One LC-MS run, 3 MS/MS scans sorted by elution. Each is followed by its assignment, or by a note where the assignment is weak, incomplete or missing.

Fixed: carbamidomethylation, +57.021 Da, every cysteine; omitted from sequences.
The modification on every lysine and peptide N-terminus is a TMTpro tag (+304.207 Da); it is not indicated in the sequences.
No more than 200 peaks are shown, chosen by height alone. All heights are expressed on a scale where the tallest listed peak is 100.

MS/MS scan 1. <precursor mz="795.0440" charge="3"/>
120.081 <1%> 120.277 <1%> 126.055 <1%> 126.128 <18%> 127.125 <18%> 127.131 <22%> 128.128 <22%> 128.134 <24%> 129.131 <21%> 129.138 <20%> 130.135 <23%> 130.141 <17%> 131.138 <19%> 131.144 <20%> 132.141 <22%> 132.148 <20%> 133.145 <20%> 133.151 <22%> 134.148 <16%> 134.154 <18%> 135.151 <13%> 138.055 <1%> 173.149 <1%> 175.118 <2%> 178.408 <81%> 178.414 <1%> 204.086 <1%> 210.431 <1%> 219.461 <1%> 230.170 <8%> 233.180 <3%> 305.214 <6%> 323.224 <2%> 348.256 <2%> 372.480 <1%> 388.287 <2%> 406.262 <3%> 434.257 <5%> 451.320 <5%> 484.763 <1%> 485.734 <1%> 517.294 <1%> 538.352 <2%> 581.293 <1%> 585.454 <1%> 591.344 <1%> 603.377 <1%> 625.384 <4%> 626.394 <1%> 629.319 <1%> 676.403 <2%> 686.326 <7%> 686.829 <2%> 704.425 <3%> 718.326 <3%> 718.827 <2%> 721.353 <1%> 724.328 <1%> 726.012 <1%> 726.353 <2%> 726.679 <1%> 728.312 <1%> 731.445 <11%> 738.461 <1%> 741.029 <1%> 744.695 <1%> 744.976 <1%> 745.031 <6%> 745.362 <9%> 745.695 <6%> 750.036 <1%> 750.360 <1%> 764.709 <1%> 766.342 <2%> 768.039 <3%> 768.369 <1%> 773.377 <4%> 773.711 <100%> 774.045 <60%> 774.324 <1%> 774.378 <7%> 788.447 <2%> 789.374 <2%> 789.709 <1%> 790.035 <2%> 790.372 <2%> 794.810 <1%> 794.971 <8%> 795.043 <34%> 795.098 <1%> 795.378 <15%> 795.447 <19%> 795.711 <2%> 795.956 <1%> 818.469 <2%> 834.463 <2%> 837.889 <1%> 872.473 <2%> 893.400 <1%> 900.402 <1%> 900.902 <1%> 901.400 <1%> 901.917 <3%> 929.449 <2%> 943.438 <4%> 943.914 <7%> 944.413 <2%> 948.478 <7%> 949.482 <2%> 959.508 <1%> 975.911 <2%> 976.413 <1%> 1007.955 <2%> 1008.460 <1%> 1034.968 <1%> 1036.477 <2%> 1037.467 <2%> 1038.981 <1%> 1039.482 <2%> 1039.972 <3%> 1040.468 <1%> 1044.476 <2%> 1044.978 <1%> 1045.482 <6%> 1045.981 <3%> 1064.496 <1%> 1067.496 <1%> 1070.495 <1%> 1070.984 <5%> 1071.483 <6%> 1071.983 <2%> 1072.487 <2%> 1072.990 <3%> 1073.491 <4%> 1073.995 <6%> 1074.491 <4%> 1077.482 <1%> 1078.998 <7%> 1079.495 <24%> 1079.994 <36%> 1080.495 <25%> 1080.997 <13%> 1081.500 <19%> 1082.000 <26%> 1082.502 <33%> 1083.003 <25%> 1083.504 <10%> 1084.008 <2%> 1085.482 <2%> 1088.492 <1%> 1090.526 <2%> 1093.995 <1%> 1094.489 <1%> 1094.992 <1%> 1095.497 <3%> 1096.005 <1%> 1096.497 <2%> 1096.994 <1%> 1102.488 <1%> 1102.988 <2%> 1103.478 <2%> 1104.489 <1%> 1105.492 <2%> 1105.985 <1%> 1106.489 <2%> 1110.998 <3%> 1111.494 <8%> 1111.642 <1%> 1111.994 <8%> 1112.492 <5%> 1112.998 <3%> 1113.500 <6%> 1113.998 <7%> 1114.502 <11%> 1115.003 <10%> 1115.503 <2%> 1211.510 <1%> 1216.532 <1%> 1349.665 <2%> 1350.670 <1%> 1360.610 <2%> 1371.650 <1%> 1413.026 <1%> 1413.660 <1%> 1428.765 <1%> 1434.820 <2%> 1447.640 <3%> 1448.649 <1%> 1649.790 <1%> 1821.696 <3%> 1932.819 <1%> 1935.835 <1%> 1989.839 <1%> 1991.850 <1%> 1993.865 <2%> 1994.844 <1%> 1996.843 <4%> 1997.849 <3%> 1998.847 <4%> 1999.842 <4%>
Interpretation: EM[Oxidation]QNLSFQDCYSSK + a sodium ion in place of a proton (+21.982 Da) (site open), 40%
Neutral mass: 2382.110 Da
Assignments:
precursor-CH4SO^3: 773.71
precursor-CH4SO^3 13C: 774.05
precursor^3: 795.04
reporter ion: 128.13
reporter ion: 130.14
reporter ion: 133.15
reporter ion: 132.14
reporter ion: 127.13
reporter ion: 128.13
reporter ion: 129.13
reporter ion: 131.14
reporter ion: 129.14
reporter ion: 132.15
reporter ion: 133.15
reporter ion: 131.14
reporter ion: 127.13
reporter ion: 134.15
reporter ion: 126.13
reporter ion: 130.14
reporter ion: 134.15
precursor^3 13C: 795.38
reporter ion: 135.15
precursor-CH4SO^3 13C2: 774.38
y5: 948.48
whole tag: 305.21
y1: 451.32
b1: 434.26
y3: 625.38
y9: 1447.64
a1: 406.26
y12^2: 901.92
y2: 538.35
y4: 788.45
y8: 1360.61
precursor^3 13C2: 795.71
precursor-NH3^3: 789.37
y5 13C: 949.48
y6: 1085.48
y9 13C: 1448.65
b9-CH4SO: 1371.65
y11^2: 837.89
b13: 1932.82
F immonium: 120.08
y12-NH3^2: 893.40
b2-CH4SO: 517.29
b6-CH4SO: 959.51
b2: 581.29
y9^2: 724.33
precursor-NH3^3 13C: 789.71

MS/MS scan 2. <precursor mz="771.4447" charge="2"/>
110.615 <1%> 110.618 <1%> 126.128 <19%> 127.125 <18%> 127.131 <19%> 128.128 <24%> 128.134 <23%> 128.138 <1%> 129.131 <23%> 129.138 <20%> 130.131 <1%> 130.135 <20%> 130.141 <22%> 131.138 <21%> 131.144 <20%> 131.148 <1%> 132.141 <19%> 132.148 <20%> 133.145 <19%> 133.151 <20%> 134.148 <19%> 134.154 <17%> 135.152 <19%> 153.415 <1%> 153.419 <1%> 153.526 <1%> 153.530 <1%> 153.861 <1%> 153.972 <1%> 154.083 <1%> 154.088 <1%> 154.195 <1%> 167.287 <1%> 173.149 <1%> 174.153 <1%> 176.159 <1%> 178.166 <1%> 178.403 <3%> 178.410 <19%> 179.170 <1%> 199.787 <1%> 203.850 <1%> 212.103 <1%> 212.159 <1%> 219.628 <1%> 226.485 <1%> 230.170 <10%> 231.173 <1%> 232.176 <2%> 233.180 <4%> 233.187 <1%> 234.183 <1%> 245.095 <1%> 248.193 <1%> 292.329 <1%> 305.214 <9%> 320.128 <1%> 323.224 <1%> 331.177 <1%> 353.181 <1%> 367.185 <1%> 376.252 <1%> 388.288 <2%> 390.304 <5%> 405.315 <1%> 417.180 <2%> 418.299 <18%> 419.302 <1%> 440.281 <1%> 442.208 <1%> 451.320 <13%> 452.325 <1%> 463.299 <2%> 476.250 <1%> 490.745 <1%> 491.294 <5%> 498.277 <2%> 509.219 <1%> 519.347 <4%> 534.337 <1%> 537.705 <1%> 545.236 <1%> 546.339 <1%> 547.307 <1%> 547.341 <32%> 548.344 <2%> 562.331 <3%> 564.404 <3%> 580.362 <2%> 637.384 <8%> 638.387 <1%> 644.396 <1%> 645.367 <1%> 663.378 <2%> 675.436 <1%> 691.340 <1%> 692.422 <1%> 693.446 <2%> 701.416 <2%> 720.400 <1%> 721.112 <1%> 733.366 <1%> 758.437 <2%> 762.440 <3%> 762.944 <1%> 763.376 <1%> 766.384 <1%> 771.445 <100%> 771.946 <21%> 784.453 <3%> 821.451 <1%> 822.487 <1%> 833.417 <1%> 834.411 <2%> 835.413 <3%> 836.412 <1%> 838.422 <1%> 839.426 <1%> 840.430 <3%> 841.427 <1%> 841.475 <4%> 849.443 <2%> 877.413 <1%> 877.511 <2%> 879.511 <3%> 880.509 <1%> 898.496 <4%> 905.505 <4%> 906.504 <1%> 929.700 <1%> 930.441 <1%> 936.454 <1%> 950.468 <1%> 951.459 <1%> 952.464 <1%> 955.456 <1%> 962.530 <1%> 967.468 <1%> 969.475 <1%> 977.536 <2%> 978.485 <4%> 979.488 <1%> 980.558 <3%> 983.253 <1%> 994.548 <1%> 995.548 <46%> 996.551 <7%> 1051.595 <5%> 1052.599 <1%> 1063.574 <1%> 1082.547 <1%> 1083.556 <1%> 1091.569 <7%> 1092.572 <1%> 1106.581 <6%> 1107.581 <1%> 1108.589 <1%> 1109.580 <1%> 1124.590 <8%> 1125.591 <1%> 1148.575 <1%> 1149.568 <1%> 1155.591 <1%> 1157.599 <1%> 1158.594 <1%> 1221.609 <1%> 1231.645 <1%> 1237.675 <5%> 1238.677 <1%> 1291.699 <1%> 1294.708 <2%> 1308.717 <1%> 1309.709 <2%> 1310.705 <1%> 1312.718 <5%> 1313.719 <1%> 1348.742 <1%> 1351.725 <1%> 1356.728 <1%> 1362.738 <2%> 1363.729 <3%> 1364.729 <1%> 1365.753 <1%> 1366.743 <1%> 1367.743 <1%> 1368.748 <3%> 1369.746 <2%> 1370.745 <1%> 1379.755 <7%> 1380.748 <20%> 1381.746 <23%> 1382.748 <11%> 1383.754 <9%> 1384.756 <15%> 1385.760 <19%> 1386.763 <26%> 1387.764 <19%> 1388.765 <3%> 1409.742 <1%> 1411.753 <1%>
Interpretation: LEPGGFGEK, 99%
Bonds covered: 8 of 8
Protein's organism: Homo sapiens
Neutral mass: 1540.875 Da
Residues the ladder does not order: none
Assignments:
precursor^2: 771.45
y7: 995.55
b2: 547.34
reporter ion: 128.13
reporter ion: 129.13
reporter ion: 128.13
reporter ion: 130.14
reporter ion: 131.14
precursor^2 13C: 771.95
reporter ion: 132.15
reporter ion: 131.14
reporter ion: 133.15
reporter ion: 129.14
reporter ion: 130.14
reporter ion: 133.15
reporter ion: 127.13
reporter ion: 134.15
reporter ion: 132.14
reporter ion: 135.15
reporter ion: 126.13
b1: 418.30
reporter ion: 127.13
reporter ion: 134.15
y1: 451.32
whole tag: 305.21
y3: 637.38
y8: 1124.59
b8: 1091.57
y7 13C: 996.55
y8-H2O: 1106.58
a1: 390.30
y6: 898.50
a2: 519.35
y5: 841.48
b6: 905.51
precursor-H2O^2: 762.44
y4: 784.45
b5: 758.44
b2 13C: 548.34
y2: 580.36
b4: 701.42
y7^2: 498.28
a6: 877.51
y7-H2O: 977.54
int PGGFGE: 545.24
b7: 962.53
y8 13C: 1125.59
y8-H2O 13C: 1107.58
b8 13C: 1092.57
a8: 1063.57
b1 13C: 419.30
y1 13C: 452.33
int PGG: 212.10
reporter ion: 131.15
y8-H2O 13C2: 1108.59
b3: 644.40
y3 13C: 638.39
reporter ion: 128.14
precursor-H2O^2 13C: 762.94
b6 13C: 906.50
reporter ion: 130.13

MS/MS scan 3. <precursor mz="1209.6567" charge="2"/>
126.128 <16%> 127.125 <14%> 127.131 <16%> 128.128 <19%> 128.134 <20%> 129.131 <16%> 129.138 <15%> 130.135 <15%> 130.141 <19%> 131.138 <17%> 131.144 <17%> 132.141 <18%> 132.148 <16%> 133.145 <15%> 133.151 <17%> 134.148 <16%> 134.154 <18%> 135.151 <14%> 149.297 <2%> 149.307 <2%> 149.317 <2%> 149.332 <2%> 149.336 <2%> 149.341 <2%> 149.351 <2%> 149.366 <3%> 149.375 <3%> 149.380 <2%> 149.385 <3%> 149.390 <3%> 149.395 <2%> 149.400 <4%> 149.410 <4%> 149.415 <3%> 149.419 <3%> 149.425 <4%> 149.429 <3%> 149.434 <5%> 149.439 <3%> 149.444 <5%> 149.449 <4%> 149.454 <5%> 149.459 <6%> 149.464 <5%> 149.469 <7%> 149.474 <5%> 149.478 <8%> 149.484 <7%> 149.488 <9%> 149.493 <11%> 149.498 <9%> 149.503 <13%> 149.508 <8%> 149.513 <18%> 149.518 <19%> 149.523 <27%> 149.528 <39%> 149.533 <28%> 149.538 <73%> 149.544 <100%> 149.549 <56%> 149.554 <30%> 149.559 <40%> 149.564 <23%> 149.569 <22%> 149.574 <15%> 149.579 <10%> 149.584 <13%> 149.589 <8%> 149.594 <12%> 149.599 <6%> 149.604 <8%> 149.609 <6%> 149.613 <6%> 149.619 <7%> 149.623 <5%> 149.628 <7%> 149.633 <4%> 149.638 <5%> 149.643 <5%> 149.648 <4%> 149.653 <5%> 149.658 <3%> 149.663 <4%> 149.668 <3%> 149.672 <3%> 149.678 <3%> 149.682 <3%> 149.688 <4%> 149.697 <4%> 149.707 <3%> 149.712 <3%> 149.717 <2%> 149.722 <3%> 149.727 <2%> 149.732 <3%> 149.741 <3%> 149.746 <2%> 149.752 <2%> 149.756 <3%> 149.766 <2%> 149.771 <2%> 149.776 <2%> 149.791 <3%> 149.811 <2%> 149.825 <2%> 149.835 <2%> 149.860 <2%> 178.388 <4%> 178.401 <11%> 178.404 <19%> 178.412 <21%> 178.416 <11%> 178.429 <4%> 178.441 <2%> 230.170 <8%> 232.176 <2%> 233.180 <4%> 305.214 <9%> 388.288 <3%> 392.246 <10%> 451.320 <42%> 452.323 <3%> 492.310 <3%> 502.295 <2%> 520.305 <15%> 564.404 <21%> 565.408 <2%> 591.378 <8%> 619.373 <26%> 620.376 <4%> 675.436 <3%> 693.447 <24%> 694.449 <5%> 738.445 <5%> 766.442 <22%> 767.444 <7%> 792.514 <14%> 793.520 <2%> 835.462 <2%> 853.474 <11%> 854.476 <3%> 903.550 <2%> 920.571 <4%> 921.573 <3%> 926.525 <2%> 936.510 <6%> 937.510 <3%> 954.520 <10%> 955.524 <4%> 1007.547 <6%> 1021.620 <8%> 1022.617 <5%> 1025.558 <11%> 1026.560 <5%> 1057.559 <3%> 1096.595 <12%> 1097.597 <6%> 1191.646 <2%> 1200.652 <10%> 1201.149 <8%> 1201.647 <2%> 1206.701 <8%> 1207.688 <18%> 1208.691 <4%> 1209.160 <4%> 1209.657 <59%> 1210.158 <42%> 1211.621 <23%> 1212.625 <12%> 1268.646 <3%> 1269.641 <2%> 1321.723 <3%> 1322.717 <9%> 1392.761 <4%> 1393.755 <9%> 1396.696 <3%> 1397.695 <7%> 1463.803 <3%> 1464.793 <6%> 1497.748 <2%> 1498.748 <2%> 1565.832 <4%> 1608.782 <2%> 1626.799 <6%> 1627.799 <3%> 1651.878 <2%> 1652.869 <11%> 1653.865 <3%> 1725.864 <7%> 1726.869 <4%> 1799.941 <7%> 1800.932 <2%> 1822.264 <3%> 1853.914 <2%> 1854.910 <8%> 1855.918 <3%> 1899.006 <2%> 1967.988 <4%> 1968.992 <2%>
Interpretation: SQVFSTAADGQ[Deamidated]TQVEIK, 99%
Bonds covered: 16 of 16
Protein's organism: Homo sapiens
Neutral mass: 2417.299 Da
Residues the ladder does not order: none
Assignments:
precursor^2: 1209.66
precursor^2 13C: 1210.16
y1: 451.32
b3: 619.37
y3: 693.45
b9: 1211.62
b4: 766.44
y2: 564.40
reporter ion: 128.13
reporter ion: 128.13
reporter ion: 130.14
y8: 1207.69
reporter ion: 134.15
reporter ion: 132.14
reporter ion: 133.15
reporter ion: 131.14
reporter ion: 131.14
reporter ion: 134.15
reporter ion: 132.15
reporter ion: 126.13
reporter ion: 129.13
reporter ion: 127.13
b2: 520.31
reporter ion: 133.15
reporter ion: 129.14
reporter ion: 130.14
reporter ion: 135.15
reporter ion: 127.13
y4: 792.51
b9 13C: 1212.63
b8: 1096.60
b7: 1025.56
y13: 1652.87
b5: 853.47
b6: 954.52
b1: 392.25
precursor-H2O^2: 1200.65
y10: 1393.76
whole tag: 305.21
y9: 1322.72
y6: 1021.62
precursor-H2O^2 13C: 1201.15
b15: 1854.91
a3: 591.38
y14: 1799.94
b14: 1725.86
b4 13C: 767.44
b11: 1397.70
b7-H2O: 1007.55
b13: 1626.80
b6-H2O: 936.51
y11: 1464.79
b8 13C: 1097.60
a4: 738.45
y6 13C: 1022.62
y3 13C: 694.45
b7 13C: 1026.56
y5: 920.57
b6 13C: 955.52
y8 13C: 1208.69
y12: 1565.83
b14 13C: 1726.87
b3 13C: 620.38
b16: 1967.99
b15 13C: 1855.92
b13 13C: 1627.80
b10: 1268.65
b6-H2O 13C: 937.51
y1 13C: 452.32
b5 13C: 854.48
y3-H2O: 675.44
y13 13C: 1653.87
a2: 492.31
y5 13C: 921.57
b13-H2O: 1608.78
a6: 926.53
precursor-H2O^2 13C2: 1201.65
b5-H2O: 835.46
y4 13C: 793.52
y14 13C: 1800.93
b10 13C: 1269.64
b16 13C: 1968.99
y2 13C: 565.41
y5-NH3: 903.55
y15: 1899.01
b2-H2O: 502.30

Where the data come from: Species sampled: Homo sapiens. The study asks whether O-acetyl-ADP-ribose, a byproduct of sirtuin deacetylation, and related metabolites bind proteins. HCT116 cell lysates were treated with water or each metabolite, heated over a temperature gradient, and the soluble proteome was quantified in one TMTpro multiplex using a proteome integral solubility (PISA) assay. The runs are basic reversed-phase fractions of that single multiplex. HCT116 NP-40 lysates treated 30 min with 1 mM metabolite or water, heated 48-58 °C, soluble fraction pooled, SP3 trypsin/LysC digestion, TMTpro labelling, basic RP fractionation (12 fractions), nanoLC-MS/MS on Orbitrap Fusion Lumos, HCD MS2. The sample: strain: HCT116; material: cell lysate; extract: soluble fraction after 48-58 °C heat gradient; multiplexed treatments: water control, O-acetyl-ADP-ribose, ADP-ribose, nicotinamide, NAD, AMP (1 mM each). Digestion of the proteins employed trypsin. Fragment spectra were generated by HCD and measured on Orbitrap Fusion Lumos.